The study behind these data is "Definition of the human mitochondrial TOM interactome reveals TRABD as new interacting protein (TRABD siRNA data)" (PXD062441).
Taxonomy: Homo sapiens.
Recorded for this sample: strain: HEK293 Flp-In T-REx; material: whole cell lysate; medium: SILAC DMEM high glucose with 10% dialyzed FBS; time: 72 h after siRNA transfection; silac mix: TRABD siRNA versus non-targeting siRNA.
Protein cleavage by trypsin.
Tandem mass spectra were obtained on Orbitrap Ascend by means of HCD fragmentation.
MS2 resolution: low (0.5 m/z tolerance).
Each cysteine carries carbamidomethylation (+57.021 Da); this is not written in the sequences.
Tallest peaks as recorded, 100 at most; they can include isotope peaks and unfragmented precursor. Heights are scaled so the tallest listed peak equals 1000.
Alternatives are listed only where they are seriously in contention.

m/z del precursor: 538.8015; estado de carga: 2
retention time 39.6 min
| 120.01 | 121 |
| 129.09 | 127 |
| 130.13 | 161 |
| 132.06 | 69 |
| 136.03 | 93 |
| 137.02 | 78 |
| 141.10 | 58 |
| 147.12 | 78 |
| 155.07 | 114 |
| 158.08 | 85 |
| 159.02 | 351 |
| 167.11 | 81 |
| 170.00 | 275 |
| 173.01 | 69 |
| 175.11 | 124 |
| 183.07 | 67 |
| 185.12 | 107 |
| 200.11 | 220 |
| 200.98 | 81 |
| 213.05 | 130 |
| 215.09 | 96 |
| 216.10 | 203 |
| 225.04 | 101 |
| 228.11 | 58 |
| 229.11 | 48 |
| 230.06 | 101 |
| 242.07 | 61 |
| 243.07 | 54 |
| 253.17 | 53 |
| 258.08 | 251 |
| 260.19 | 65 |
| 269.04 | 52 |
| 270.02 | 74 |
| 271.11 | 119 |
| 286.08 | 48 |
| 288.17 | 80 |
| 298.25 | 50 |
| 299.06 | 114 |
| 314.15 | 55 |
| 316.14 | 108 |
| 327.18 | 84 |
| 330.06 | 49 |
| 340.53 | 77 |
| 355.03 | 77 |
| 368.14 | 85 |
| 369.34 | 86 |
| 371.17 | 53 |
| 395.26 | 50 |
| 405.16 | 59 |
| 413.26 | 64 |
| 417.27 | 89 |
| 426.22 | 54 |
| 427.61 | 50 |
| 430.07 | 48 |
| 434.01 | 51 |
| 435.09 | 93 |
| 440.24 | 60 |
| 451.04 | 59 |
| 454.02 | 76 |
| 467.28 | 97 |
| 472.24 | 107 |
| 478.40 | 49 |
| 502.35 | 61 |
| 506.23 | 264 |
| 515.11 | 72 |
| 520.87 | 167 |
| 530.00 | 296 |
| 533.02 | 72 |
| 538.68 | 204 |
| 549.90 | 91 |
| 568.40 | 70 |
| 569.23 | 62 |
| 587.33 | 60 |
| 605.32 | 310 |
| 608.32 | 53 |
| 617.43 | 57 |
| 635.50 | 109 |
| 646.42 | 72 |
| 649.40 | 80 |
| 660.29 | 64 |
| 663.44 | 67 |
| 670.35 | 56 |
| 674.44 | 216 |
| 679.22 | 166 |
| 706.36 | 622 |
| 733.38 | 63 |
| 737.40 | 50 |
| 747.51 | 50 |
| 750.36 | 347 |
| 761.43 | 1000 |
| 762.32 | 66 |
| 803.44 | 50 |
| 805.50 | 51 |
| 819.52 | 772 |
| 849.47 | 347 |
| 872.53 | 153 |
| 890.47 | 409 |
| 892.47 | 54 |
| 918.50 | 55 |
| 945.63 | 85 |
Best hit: TGVLTVASYR[+10.0083], 99%
PTMs: a heavy SILAC label on R10 | Elemental formula: C41[13C]6H79N9[15N]4O15 | Backbone bonds with an ion: 7 of 9 | Source protein: Prolyl 4-hydroxylase subunit alpha-2 (P4HA2, O15460) | Location: 371-380 | Measured neutral mass: 1075.588 Da | Stretches of unproven order: T1-G2, S8-Y9
Fragment assignments:
y7: 819.52
y6: 706.36
b2: 159.02
y5: 605.32
precursor-H2O²⁺: 530.00
y4: 506.23
b3: 258.08
y1: 185.12
b5: 472.24
a3: 230.06
imm Y: 136.03
y3: 435.09
y1-H2O: 167.11
y5-H2O: 587.33
b2-H2O: 141.10
y8: 918.50
b9: 892.47
b4: 371.17